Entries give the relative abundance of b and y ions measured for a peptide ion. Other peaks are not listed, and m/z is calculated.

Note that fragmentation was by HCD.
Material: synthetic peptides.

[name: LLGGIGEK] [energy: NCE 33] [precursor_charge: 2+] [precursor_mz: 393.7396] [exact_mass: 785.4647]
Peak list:
147.113 <28> (y1);
227.175 <13> (b2);
276.155 <4> (y2);
333.177 <30> (y3);
446.261 <11> (y4);
503.282 <8> (y5);
560.304 <100> (y6);
673.388 <44> (y7)

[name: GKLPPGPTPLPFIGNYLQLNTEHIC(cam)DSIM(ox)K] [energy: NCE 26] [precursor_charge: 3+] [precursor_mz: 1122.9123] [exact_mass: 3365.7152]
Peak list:
147.113 <27> (y1);
186.124 <49> (b2);
294.148 <100> (y2);
299.208 <44> (b3);
396.261 <39> (b4);
494.264 <87> (y4);
510.236 <15> (y8^2);
682.303 <29> (y11^2);
738.845 <15> (y12^2);
769.322 <58> (y6);
825.456 <57> (b16^2);
859.416 <23> (y14^2);
881.998 <30> (b17^2);
958.572 <23> (b10);
1019.465 <53> (y8);
1249.555 <35> (y10);
1363.598 <33> (y11);
1437.236 <26> (b26^2);
1604.741 <24> (y13)

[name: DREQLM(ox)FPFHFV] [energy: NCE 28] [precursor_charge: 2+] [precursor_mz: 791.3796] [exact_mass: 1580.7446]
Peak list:
265.155 <10> (y2);
272.135 <2> (b2);
395.182 <3> (b6^2);
401.178 <2> (b3);
402.214 <27> (y3);
468.716 <5> (b7^2);
517.242 <4> (b8^2);
549.282 <2> (y4);
590.776 <1> (b9^2);
642.321 <5> (b5);
646.335 <15> (y5);
659.306 <100> (b10^2);
732.840 <49> (b11^2);
733.866 <13> (y11^2);
789.356 <11> (b6);
793.403 <6> (y6);
936.424 <20> (b7);
940.439 <2> (y7);
1033.477 <1> (b8);
1053.523 <1> (y8);
1180.546 <27> (b9);
1317.604 <2> (b10)

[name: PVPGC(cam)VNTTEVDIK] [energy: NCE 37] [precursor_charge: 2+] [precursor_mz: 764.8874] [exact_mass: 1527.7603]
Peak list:
147.113 <100> (y1);
197.128 <48> (b2);
260.197 <97> (y2);
294.181 <7> (b3);
375.224 <33> (y3);
474.292 <30> (y4);
603.335 <8> (y5);
666.827 <28> (y12^2);
704.383 <23> (y6);
805.430 <25> (y7);
919.473 <46> (y8);
1018.542 <17> (y9);
1178.572 <10> (y10);
1235.594 <23> (y11);
1332.646 <23> (y12)

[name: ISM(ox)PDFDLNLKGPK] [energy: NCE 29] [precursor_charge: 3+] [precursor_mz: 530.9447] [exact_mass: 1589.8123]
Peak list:
147.113 <2> (y1);
201.123 <8> (b2);
244.166 <3> (y2);
301.187 <11> (y3);
328.708 <2> (y6^2);
348.159 <2> (b3);
385.250 <7> (y7^2);
429.282 <4> (y4);
442.764 <2> (y8^2);
516.298 <7> (y9^2);
542.366 <5> (y5);
560.238 <1> (b5);
573.811 <6> (y10^2);
622.338 <100> (y11^2);
656.409 <9> (y6);
695.855 <13> (y12^2);
739.371 <14> (y13^2);
769.493 <7> (y7);
822.334 <2> (b7);
884.520 <8> (y8);
1031.588 <10> (y9);
1146.615 <7> (y10);
1243.668 <17> (y11)

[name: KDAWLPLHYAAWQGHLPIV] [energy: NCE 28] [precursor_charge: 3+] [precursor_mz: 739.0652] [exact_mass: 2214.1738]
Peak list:
118.086 <15> (y1);
231.170 <11> (y2);
244.129 <8> (b2);
315.166 <4> (b3);
328.223 <99> (y3);
441.307 <14> (y4);
481.266 <44> (b8^2);
501.246 <5> (b4);
562.798 <20> (b9^2);
598.317 <32> (b10^2);
614.330 <17> (b5);
633.835 <24> (b11^2);
635.388 <9> (y6);
696.365 <7> (y12^2);
711.382 <10> (b6);
726.875 <4> (b12^2);
763.446 <5> (y7);
790.904 <7> (b13^2);
801.433 <19> (y14^2);
819.415 <9> (b14^2);
824.466 <19> (b7);
857.975 <8> (y15^2);
887.944 <47> (b15^2);
944.486 <100> (b16^2);
949.525 <11> (y8);
961.525 <7> (b8);
986.533 <11> (y17^2);
1020.562 <12> (y9);
1044.047 <15> (y18^2);
1049.555 <12> (b18^2);
1091.600 <14> (y10);
1254.663 <7> (y11)

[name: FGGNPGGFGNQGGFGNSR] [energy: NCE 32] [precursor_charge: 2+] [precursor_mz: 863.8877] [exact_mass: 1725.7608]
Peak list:
175.119 <5> (y1);
205.097 <13> (b2);
262.119 <9> (b3);
262.151 <6> (y2);
376.162 <14> (b4);
433.215 <16> (y4);
468.718 <1> (y9^2);
473.214 <3> (b5);
497.228 <1> (y10^2);
530.236 <7> (b6);
570.763 <1> (y11^2);
580.284 <7> (y5);
587.257 <3> (b7);
599.273 <2> (y12^2);
627.784 <1> (y13^2);
637.305 <12> (y6);
676.311 <100> (y14^2);
694.327 <38> (y7);
733.332 <1> (y15^2);
734.326 <4> (b8);
791.347 <1> (b9);
822.385 <15> (y8);
905.390 <1> (b10);
936.428 <11> (y9);
993.450 <43> (y10);
1033.449 <1> (b11);
1090.470 <2> (b12);
1140.518 <16> (y11);
1197.540 <24> (y12);
1254.561 <24> (y13);
1294.560 <1> (b14);
1351.614 <47> (y14);
1465.657 <1> (y15);
1522.678 <1> (y16);
1579.700 <1> (y17)

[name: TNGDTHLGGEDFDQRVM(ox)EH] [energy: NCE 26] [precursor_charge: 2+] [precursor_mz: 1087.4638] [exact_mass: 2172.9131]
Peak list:
626.253 <54> (b6);
739.337 <58> (b7);
796.358 <24> (b8);
815.383 <77> (y6);
843.370 <50> (y14^2);
893.894 <100> (y15^2);
945.408 <17> (b17^2);
979.919 <28> (y17^2);
1009.929 <60> (b18^2);
1077.478 <25> (y8);
1097.449 <27> (b11);
1359.545 <67> (b13);
1378.569 <18> (y11);
1435.591 <44> (y12);
1548.675 <22> (y13)

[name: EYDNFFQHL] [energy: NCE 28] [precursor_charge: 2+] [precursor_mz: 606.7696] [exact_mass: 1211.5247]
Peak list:
132.102 <7> (y1);
269.161 <90> (y2);
293.113 <11> (b2);
397.219 <38> (y3);
408.140 <4> (b3);
542.248 <5> (y8^2);
544.288 <95> (y4);
669.251 <4> (b5);
691.356 <60> (y5);
805.399 <43> (y6);
816.320 <3> (b6);
920.426 <100> (y7);
1083.489 <4> (y8)

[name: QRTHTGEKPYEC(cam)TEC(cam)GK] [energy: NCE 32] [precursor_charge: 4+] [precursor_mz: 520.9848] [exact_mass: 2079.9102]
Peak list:
147.113 <54> (y1);
204.134 <45> (y2);
262.140 <61> (b4^2);
312.664 <55> (b5^2);
364.165 <66> (y3);
400.204 <22> (b10^3);
443.218 <36> (b11^3);
493.208 <39> (y4);
496.561 <24> (b12^3);
520.222 <26> (y13^3);
523.274 <73> (b4);
572.226 <28> (y9^2);
573.258 <24> (b14^3);
594.255 <100> (y5);
664.323 <49> (b11^2);
729.305 <69> (y12^2);
754.286 <88> (y6);
779.829 <76> (y13^2);
883.328 <30> (y7);
1046.392 <19> (y8);
1143.445 <53> (y9)